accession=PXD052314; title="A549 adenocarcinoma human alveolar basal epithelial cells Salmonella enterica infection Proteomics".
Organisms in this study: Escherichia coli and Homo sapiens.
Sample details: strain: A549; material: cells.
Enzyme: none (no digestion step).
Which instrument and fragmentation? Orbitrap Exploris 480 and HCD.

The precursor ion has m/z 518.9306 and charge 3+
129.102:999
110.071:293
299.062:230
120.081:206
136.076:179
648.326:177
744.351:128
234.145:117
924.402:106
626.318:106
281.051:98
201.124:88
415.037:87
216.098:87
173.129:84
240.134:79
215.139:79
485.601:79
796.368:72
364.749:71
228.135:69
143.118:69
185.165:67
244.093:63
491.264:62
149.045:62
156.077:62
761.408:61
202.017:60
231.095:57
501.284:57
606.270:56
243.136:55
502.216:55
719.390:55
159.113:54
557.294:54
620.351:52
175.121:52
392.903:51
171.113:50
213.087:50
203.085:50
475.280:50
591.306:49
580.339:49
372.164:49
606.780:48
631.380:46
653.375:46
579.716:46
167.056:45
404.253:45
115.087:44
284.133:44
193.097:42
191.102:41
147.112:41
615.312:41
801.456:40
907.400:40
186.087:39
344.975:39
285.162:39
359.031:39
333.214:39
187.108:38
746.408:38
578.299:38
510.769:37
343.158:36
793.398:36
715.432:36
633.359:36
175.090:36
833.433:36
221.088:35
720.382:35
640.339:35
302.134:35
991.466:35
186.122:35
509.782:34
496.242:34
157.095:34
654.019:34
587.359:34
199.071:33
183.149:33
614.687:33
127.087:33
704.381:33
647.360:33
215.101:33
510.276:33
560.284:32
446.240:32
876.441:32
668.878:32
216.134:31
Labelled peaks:
mz,ion
234.145,y2
333.214,y3
404.253,y4
631.380,y6
746.408,y7
833.433,y8
491.264,b4
578.299,b5
924.402,b9
216.134,y2-H2O
560.284,b5-H2O
120.081,imm. F
Likeliest peptide: KNTFSSGSDLNAVKS
Posterior probability: 90%
Next best: none close
Modified residues: none
Elemental formula: C65H107N19O25
Monoisotopic mass: 1553.7686 Da
Error: +0.9 ppm
Bonds covered: 8 of 14
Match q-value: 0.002
Source protein: Ethylmalonyl-CoA decarboxylase (ECHDC1, Q9NTX5)
Taxon: Homo sapiens
Observed mass: 1553.770 Da
Stretches of unproven order: K1-F4, S6-G7, L10-N11, K14-S15